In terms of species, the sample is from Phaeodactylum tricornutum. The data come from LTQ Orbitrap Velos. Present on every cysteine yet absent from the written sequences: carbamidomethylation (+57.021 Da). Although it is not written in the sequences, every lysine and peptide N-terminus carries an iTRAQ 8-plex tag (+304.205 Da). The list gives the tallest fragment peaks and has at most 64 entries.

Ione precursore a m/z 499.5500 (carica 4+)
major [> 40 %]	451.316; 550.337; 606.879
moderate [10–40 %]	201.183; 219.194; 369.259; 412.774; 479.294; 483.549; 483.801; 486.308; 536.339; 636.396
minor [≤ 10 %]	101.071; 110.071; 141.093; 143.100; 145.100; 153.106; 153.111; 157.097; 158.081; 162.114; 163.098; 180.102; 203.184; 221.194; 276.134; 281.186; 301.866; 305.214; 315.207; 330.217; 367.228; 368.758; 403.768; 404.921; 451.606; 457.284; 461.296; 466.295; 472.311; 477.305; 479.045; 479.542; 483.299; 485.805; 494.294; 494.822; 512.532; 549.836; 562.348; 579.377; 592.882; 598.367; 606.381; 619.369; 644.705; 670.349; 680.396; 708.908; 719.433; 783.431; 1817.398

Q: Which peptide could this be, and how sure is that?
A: KSFQLM(ox)GQK
Chance of being right: 99%

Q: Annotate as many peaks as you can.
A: 101.07 [immonium Q] | 276.13 [int(FQ)] | 305.21 [whole tag] | 369.26 [b1²⁺] | 403.77 [b2-H2O²⁺] | 412.77 [b2²⁺] | 451.32 [y1] | 477.31 [b3-H2O²⁺] | 483.55 [prec-CH4SO⁴⁺] | 483.80 [prec-CH4SO⁴⁺ 13C] | 486.31 [b3²⁺] | 550.34 [b4²⁺] | 562.35 [y2-NH3] | 579.38 [y2] | 598.37 [b5-NH3²⁺] | 606.88 [b5²⁺] | 619.37 [y3-NH3] | 636.40 [y3] | 680.40 [b6²⁺] | 708.91 [b7²⁺] | 719.43 [y4-CH4SO] | 783.43 [y4]

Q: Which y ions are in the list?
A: y1, y2, y3 and y4.

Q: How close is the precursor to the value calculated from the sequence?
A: That is an error of -2.1 ppm, since the calculated m/z is 499.5511.

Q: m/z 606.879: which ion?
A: m/z 606.879 corresponds to b5²⁺, i.e. the first 5 residues (KSFQL), charge 2+.